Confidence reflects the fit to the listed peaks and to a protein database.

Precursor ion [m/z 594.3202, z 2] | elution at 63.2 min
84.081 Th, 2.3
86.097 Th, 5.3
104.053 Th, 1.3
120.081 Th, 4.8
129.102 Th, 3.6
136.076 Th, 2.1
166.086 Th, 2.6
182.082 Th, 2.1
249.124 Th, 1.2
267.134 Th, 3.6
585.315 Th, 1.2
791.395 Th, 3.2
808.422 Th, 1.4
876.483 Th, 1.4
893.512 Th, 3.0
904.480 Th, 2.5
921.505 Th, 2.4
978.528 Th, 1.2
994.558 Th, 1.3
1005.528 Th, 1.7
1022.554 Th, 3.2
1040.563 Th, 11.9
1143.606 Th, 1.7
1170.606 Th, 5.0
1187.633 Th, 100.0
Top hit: RSRGFGFITF (confidence 0.90)
Molecular formula: C56H82N16O13; Matched intensity: 81%; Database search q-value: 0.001; Source protein: RNA-binding protein 3 (RBM3, P98179); Protein's organism: Homo sapiens
Peak assignments: {"1187.633": "precursor+", "86.097": "imm(L/I)", "120.081": "imm(F)", "267.134": "y2+", "791.395": "b7-NH3+", "1022.554": "b9+", "893.512": "a8+", "166.086": "y1+", "904.480": "b8-NH3+", "921.505": "b8+", "1005.528": "b9-NH3+", "808.422": "b7+", "994.558": "a9+", "585.315": "precursor-H2O++", "249.124": "y2-H2O+"}

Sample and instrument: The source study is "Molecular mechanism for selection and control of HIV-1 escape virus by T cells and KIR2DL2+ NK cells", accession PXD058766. The study's record names Homo sapiens and Human immunodeficiency virus 1. HLA class I-peptide complexes immunoprecipitated with W6/32 from infected cells, acid-eluted, RP-HPLC pre-fractionated into odd/even pools; nanoLC C18 60 min gradient, Q Exactive HF-X DDA, HCD. Recorded for this sample: strain: CD4.221-C*12:02; material: B lymphoblastoid cells; treatment: HIV-1 NL4-3 PolV472A infection; genotype: virus Pol V472A mutant; time: 3 days post infection; extract: HLA class I peptides (W6/32 immunoprecipitation); fraction: even fraction pool. No protease was added before measurement.